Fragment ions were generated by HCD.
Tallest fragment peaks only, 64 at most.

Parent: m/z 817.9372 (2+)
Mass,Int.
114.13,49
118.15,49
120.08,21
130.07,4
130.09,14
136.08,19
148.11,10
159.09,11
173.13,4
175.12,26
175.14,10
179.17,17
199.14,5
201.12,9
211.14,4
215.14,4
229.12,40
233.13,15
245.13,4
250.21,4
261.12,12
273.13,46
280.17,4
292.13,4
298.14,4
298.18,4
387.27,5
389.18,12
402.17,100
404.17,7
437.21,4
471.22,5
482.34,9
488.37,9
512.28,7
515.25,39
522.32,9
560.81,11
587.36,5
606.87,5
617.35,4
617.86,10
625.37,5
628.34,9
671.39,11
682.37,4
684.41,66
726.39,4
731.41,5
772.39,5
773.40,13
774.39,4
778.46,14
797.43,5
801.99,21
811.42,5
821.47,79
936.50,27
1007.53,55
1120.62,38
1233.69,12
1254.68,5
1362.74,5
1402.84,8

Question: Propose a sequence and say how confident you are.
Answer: [Acetyl]-MVEIIADHPAELVR
Conf.: very high
Competing matches: n/a

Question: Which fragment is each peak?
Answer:
ion	m/z
y1	175.12
y3	387.27
y5	587.36
y6	684.41
y7	821.47
y8	936.50
y9	1007.53
y10	1120.62
y10++	560.81
y11	1233.69
y11++	617.35
y12	1362.74
y13++	731.41
b2	273.13
b3	402.17
b4	515.25
b5	628.34
a2	245.13
int VE-CO	201.12
int VE	229.12
int IADH	437.21